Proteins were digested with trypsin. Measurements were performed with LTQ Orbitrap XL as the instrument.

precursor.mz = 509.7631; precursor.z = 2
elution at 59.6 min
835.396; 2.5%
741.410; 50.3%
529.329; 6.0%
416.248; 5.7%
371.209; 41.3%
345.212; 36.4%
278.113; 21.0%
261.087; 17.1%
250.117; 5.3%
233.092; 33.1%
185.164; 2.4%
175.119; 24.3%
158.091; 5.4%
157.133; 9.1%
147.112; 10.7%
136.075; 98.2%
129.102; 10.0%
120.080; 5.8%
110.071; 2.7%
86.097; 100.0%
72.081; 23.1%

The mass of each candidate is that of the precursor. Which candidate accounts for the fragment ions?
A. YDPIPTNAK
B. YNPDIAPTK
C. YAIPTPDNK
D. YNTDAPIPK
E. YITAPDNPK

Chosen: B (YNPDIAPTK).

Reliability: 0.99
Labelled peaks: 147.112 is y_1; 345.212 is y_3; 416.248 is y_4; 529.329 is y_5; 741.410 is y_7; 371.209 is y_7^2; 278.113 is b_2; 129.102 is y_1-18; 261.087 is b_2-17; 250.117 is a_2; 86.097 is immonium L/I; 136.075 is immonium Y